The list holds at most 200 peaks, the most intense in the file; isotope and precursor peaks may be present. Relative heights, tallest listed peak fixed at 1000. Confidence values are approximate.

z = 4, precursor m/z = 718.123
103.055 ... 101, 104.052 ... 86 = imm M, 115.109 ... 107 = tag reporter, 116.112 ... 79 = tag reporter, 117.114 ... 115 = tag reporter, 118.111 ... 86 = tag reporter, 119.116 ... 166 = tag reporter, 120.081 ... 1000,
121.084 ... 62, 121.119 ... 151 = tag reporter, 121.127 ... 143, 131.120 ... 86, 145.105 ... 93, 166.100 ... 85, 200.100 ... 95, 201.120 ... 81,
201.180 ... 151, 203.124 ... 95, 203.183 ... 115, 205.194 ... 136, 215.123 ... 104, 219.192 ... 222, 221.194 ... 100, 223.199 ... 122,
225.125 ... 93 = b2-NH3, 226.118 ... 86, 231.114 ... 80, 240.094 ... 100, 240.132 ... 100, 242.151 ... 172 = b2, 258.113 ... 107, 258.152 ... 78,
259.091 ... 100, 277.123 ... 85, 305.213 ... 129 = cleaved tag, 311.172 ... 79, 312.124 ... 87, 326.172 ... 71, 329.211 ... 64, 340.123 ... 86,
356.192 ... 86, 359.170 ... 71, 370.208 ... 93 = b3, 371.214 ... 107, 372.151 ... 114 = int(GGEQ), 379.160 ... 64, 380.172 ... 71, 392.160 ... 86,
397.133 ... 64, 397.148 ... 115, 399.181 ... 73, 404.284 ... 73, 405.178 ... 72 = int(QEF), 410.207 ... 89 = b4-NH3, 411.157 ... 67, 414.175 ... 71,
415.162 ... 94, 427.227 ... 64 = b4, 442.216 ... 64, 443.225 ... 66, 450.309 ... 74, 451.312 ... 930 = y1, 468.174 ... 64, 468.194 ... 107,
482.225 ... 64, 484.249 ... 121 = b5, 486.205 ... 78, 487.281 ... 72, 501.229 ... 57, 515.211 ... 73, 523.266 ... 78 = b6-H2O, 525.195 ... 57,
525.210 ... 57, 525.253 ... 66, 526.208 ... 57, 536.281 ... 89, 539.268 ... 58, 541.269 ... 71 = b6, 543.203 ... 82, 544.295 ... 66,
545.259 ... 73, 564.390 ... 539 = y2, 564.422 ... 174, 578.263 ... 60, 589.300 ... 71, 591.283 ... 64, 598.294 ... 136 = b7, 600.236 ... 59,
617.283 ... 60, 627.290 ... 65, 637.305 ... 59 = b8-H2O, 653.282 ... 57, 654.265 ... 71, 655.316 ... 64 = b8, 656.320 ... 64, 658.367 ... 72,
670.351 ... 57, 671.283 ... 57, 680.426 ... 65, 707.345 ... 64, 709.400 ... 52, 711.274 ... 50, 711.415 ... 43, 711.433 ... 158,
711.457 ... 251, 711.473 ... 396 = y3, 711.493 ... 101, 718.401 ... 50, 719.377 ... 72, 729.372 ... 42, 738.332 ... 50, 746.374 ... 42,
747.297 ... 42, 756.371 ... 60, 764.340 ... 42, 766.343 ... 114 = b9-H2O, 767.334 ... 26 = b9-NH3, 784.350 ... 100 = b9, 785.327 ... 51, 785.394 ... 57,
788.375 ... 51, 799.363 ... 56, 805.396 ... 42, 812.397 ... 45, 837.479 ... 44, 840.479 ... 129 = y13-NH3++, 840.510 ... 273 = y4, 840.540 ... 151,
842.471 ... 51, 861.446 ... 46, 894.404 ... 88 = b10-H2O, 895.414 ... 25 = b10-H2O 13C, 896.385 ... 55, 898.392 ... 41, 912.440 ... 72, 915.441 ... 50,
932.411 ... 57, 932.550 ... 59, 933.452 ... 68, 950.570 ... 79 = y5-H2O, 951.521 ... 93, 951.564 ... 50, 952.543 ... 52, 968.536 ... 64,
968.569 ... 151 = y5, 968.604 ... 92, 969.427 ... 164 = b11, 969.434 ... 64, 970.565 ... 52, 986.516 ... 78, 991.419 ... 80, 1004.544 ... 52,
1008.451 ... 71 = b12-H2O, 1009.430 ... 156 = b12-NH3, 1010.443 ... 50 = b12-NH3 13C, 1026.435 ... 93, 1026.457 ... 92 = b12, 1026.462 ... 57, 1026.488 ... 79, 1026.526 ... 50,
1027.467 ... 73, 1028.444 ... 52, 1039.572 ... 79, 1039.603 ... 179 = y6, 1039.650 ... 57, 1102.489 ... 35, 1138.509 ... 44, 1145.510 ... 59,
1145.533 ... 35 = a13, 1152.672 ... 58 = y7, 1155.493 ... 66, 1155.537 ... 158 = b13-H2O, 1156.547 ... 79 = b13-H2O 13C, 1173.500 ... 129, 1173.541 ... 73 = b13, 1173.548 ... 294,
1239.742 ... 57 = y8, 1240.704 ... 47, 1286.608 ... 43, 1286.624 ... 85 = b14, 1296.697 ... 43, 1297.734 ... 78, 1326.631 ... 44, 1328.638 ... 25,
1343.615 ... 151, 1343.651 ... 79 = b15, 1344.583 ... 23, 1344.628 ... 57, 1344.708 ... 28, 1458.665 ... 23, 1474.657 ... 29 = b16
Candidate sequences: {"LQQGGGGGEQGGFLGMVGSLAQEFLK(+304.21)": "99%"}
Modified residues: an iTRAQ 8-plex tag on K26
Molecular formula: C119[13C]7H201N34[15N]O39S
Calculated mass: 2868.4747 Da
Explained intensity: 35%
Cleavages seen: 22 of 25
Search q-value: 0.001
Source protein: Peptidase C14 caspase domain-containing protein (Ahy_B01g056446, A0A445AYU9)
Residues: 278-303
Taxon: Arachis hypogaea
Precursor neutral mass: 2868.463 Da
Residues the ladder does not order: L1-Q2, Q10-G11, V17-G18

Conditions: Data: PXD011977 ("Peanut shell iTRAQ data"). The biological material was derived from Arachis hypogaea. Sample details: run type: fraction series; material: shell; extract: high-pH reversed-phase peptide fraction; itraq channels: mixed treatment conditions. Digestion enzyme: trypsin. The instrument used was TripleTOF 5600.